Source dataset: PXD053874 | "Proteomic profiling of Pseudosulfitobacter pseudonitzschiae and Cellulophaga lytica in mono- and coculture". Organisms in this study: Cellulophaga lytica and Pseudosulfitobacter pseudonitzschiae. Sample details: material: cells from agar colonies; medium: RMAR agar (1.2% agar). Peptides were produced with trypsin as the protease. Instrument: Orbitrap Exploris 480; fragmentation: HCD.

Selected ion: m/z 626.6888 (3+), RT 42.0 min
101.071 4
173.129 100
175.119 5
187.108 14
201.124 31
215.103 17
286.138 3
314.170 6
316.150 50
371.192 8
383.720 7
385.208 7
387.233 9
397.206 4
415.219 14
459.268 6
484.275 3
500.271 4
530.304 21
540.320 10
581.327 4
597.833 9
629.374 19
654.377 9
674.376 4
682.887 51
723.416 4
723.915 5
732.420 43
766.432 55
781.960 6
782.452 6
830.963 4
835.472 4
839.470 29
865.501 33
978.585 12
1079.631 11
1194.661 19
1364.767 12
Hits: {"TVDVVGLDTLVHVANGIR": "99%"}
PTMs: none
Chemical formula: C82H140N24O26
Intensity explained: 94%
Organism: Cellulophaga lytica
Order not fixed by the main ion series: T1-V2, N15-I17
Fragment matches: 175.119 y1 +R, 459.268 y4 +NGI, 530.304 y5 +A, 629.374 y6 +V, 766.432 y7 +H, 383.720 y7 2+, 865.501 y8 +V, 978.585 y9 +L, 1079.631 y10 +T, 540.320 y10 2+, 1194.661 y11 +D, 597.833 y11 2+, 654.377 y12 2+ +L, 1364.767 y13 +G, 682.887 y13 2+, 732.420 y14 2+ +V, 781.960 y15 2+ +V, 839.470 y16 2+ +D, 201.124 b2 +TV, 316.150 b3 +D, 415.219 b4 +V, 674.376 y13-NH3 2+, 723.416 y14-H2O 2+, 723.915 y14-NH3 2+, 397.206 b4-H2O, 173.129 a2, 187.108 VD-CO internal, 215.103 VD internal, 286.138 GLD internal, 314.170 VDV internal, 371.192 DVVG internal, 385.208 VGLD internal